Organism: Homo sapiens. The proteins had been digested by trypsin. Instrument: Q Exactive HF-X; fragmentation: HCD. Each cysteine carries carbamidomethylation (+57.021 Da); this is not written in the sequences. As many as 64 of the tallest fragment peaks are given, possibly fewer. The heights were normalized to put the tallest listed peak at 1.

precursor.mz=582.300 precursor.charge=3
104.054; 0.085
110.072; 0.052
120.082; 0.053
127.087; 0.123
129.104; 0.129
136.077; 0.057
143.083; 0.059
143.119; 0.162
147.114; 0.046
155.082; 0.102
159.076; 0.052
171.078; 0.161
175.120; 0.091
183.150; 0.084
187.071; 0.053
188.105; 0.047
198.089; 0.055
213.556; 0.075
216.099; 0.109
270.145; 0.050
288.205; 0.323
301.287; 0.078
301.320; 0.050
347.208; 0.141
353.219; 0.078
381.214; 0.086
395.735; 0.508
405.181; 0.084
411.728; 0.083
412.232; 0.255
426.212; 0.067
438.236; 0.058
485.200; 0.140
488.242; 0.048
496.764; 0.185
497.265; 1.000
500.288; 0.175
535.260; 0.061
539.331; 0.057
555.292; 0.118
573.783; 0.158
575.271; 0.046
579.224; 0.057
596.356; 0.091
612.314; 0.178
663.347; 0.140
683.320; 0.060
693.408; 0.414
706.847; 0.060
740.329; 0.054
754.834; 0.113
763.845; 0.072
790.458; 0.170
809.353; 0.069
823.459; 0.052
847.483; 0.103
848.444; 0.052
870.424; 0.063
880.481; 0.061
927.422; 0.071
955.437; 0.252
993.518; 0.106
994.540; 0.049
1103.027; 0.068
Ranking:
* RGPN(deam)GEAGSAGPPGPPGLR (prob. 0.95)
Mods: deamidation on N4
Formula: C73H117N25O25
Calculated mass: 1743.8652 Da
Intensity explained: 34%
Backbone bonds with an ion: 9 of 18
Precursor neutral mass: 1743.878 Da
Residues the ladder does not order: R1-N4, G5-A7, G8-A10, P15-G17
Peak annotations: y1+ (175.120), AGS-H2O internal (198.089), AGS internal (216.099), y2+ (288.205), y7++ (347.208), y8++ (395.735), b9-H2O++ (405.181), b4+ (426.212), y5+ (539.331), b13++ (575.271), y6+ (596.356), b7+ (683.320), y7+ (693.408), y8+ (790.458), b9-H2O+ (809.353), y9+ (847.483), b11+ (955.437)